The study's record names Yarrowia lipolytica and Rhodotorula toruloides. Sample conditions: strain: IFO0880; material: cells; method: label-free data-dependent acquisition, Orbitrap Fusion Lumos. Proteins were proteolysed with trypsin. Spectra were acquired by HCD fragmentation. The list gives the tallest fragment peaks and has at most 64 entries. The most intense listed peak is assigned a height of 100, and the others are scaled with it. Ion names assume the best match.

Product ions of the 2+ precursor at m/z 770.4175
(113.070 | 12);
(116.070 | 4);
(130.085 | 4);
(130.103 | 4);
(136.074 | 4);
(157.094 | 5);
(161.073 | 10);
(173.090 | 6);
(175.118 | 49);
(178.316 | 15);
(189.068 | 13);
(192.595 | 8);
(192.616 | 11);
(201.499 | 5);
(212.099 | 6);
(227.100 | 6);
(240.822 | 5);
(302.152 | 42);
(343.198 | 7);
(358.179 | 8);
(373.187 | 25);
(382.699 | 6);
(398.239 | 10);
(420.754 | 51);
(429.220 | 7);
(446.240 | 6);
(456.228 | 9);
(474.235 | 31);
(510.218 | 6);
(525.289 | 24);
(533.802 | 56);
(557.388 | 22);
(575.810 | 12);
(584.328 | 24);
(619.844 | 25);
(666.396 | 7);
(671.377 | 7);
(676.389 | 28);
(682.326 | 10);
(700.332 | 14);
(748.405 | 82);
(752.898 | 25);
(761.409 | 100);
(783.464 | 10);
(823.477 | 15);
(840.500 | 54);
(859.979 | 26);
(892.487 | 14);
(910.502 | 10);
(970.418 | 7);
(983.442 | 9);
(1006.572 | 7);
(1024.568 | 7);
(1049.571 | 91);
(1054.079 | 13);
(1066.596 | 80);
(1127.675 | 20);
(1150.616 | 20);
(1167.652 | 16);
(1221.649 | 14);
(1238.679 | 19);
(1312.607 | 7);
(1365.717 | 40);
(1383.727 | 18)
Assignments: 175.12 y1 | 557.39 y4 | 840.50 y7 | 420.75 y7^2+ | 1066.60 y9 | 533.80 y9^2+ | 1167.65 y10 | 584.33 y10^2+ | 1238.68 y11 | 619.84 y11^2+ | 676.39 y12^2+ | 189.07 b2 | 302.15 b3 | 373.19 b4 | 474.24 b5 | 700.33 b7 | 983.44 b10 | 1365.72 b13 | 823.48 y7-NH3 | 1049.57 y9-NH3 | 525.29 y9-NH3^2+ | 1150.62 y10-NH3 | 575.81 y10-NH3^2+ | 1221.65 y11-NH3 | 456.23 b5-H2O | 682.33 b7-H2O | 161.07 a2 | 446.24 a5 | 761.41 prec-H2O^2+ | 173.09 int AT | 227.10 int PE | 510.22 int PEGPE
Peptide matches:
1) GMLATPEGPELLRR, probability 99%
Modified residues: none; Molecular formula: C66H114N20O20S; Bond coverage: 7 of 13; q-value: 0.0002; Residues the ladder does not order: G1-M2, P6-E7, G8-E10, L11-R13